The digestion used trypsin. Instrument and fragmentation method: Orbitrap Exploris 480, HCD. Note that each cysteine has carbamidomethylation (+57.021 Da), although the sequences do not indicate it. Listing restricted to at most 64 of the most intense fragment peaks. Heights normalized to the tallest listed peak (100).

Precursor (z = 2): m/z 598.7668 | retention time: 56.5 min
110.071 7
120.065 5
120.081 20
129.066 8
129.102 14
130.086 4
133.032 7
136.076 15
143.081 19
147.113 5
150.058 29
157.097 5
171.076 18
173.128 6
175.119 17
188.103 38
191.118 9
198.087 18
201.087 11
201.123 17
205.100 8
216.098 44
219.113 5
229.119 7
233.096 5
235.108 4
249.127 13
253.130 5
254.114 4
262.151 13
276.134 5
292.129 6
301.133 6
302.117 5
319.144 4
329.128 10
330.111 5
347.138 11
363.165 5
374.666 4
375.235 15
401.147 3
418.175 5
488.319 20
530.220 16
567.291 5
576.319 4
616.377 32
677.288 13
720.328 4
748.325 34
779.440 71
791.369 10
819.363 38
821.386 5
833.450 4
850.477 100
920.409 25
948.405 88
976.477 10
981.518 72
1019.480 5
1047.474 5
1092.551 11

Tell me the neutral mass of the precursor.
The neutral mass is 1195.519 Da, from (m/z − 1.00728) × 2.

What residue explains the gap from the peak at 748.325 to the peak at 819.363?
Between the peaks lies a gap of 71.038, matching alanine (A), for which the residue mass is 71.037.

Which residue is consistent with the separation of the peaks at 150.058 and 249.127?
The peaks are 99.069 apart, matching valine (V) with residue mass 99.068.

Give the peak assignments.
m/z 150.058: y1
m/z 249.127: y2
m/z 530.220: b4
m/z 677.288: b5
m/z 748.325: b6
m/z 374.666: b6 2+
m/z 819.363: b7
m/z 948.405: b8
m/z 1047.474: b9
m/z 720.328: a6
m/z 791.369: a7
m/z 920.409: a8
m/z 1019.480: a9
m/z 120.081: immonium F

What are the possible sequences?
REEDFAAEVM
Assignment confidence: secure, 99%

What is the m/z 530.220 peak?
The signal at m/z 530.220 is annotated b4: the first 4 residues (REED), charge 1+.

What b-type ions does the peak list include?
b4, b5, b6, b7, b8 and b9.

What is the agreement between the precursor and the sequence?
Computed m/z 598.7662, giving +0.9 ppm error.